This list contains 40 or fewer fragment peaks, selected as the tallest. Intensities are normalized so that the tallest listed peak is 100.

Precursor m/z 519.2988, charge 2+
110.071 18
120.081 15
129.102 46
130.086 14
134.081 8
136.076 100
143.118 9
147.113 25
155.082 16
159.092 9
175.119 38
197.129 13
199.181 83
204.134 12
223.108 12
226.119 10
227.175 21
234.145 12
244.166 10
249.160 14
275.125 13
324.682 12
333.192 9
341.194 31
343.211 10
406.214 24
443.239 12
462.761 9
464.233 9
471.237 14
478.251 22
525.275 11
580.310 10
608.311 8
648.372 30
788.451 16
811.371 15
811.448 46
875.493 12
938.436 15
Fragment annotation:
mz,ion
147.113,y1 +K
204.134,y2 +G
341.194,y3 +H
478.251,y4 +H
324.682,y6²⁺ +GL
406.214,y7²⁺ +Y
462.761,y8²⁺ +L
227.175,b2 +LL
129.102,y1-H2O
130.086,y1-NH3
199.181,a2
275.125,internal-HH
471.237,internal-YGLH
110.071,imm H
136.076,imm Y
Likeliest peptide: LLYGLHHGK
Probability correct: 99%
Molecular formula: C49H76N14O11 | Monoisotopic mass: 1036.5818 Da | Precursor mass error: +1.2 ppm | Intensity explained: 55% | Bond coverage: 7 of 8 | Protein's organism: Homo sapiens | Precursor neutral mass: 1036.583 Da | Order not shown by the fragments: G4-L5

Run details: Sample from Homo sapiens. Recorded for this sample: clinical group: histologically normal; time: adult; material: adrenal gland; extract: SDS-PAGE gel protein fractionation; method: gel fractionation, LTQ Orbitrap Elite; fraction: 03. MS/MS fragmentation: HCD.